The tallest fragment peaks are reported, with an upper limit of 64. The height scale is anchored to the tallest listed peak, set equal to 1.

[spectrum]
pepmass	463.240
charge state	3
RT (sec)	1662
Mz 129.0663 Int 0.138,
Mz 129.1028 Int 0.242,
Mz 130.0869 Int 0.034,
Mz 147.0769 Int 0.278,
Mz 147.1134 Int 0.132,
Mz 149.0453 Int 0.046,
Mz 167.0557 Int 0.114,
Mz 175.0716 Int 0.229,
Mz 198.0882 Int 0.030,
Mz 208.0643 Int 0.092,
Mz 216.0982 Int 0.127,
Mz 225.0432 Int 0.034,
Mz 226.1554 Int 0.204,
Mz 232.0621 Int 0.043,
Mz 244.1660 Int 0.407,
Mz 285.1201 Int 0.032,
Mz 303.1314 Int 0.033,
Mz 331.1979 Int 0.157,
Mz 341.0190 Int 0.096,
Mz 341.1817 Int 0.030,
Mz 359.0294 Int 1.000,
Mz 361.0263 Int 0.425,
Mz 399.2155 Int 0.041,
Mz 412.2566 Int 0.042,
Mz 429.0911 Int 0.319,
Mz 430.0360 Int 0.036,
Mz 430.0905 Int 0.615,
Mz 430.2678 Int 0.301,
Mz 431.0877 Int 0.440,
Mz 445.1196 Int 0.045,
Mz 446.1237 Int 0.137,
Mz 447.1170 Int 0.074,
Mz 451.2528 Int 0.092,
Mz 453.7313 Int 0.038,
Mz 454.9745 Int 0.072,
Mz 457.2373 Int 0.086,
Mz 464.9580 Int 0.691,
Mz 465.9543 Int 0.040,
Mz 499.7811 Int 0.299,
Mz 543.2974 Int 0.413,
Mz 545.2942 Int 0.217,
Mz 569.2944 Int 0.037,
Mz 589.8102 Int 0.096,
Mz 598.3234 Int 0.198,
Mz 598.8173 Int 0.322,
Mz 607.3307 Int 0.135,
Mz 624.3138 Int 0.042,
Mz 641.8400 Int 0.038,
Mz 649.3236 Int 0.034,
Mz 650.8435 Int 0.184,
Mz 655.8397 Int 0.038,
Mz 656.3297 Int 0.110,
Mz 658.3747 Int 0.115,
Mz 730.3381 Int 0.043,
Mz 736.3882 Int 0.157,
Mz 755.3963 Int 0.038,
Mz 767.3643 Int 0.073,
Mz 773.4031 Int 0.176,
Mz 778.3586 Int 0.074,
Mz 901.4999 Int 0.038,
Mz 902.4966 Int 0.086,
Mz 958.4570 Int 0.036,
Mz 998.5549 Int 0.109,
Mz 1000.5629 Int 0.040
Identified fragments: y1-H2O at 129.1028, y1-NH3 at 130.0869, a2 at 147.0769, y1 at 147.1134, b2 at 175.0716, internal SQ-H2O at 198.0882, internal SQ at 216.0982, y2-H2O at 226.1554, y2 at 244.1660, b3-H2O at 285.1201, b3 at 303.1314, y3 at 331.1979, internal PKD at 341.1817, y4-H2O at 412.2566, y4 at 430.2678, y8^2+ at 451.2528, p-H2O^3+ at 457.2373, y9^2+ at 499.7811, y10^2+ at 543.2974, y5 at 545.2942, internal PKDID at 569.2944, y11-H2O^2+ at 598.3234, y11-NH3^2+ at 598.8173, y11^2+ at 607.3307, y12-H2O^2+ at 641.8400, y12^2+ at 650.8435, y6 at 658.3747, b7 at 730.3381, y7-H2O at 755.3963, y7 at 773.4031, y8 at 901.4999, b9 at 958.4570, y9 at 998.5549
Rank 1: SSQSPKDIDVSPK
Confidence: 0.99
PTMs: none
Chemical formula: C58H98N16O23
Matched intensity: 48%
Backbone bonds with an ion: 12 of 12
Neutral mass: 1386.698 Da
Stretches of unproven order: none

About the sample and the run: The sample material stems from Homo sapiens. The sample was digested using trypsin. Spectra were acquired by HCD fragmentation.